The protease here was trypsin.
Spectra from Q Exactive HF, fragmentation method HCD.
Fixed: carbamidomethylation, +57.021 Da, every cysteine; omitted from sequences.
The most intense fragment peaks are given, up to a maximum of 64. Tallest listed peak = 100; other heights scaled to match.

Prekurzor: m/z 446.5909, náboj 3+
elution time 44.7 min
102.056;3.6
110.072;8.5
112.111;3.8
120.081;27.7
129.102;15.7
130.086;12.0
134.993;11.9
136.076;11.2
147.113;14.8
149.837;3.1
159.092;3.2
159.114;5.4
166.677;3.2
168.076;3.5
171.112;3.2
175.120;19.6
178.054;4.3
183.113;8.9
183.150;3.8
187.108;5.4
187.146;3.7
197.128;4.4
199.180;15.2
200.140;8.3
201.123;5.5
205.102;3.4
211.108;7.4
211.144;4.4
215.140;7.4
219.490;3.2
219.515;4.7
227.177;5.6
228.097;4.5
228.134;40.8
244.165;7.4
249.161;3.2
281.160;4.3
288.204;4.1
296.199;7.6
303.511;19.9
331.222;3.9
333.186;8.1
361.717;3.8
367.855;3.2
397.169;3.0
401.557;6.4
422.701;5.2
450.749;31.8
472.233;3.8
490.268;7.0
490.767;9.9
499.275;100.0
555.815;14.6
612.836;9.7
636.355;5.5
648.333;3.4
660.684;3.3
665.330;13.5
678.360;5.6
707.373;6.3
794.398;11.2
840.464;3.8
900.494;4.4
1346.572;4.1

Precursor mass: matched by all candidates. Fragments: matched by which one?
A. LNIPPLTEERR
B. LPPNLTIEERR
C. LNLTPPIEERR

A = LNIPPLTEERR. b and y ions matched: 8 for A, 4 for B and 6 for C.

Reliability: 99%
Annotated peaks:
102.056 immonium E
175.120 y1
183.150 int IP-CO
187.146 int LT-CO
197.128 int LT-H2O
200.140 a2
211.108 b2-NH3
211.144 int IP
215.140 int LT
228.134 b2
331.222 y2
333.186 y8 3+
450.749 y7 2+
490.268 y8-H2O 2+
490.767 y8-NH3 2+
499.275 y8 2+
555.815 y9 2+
612.836 y10 2+
900.494 y7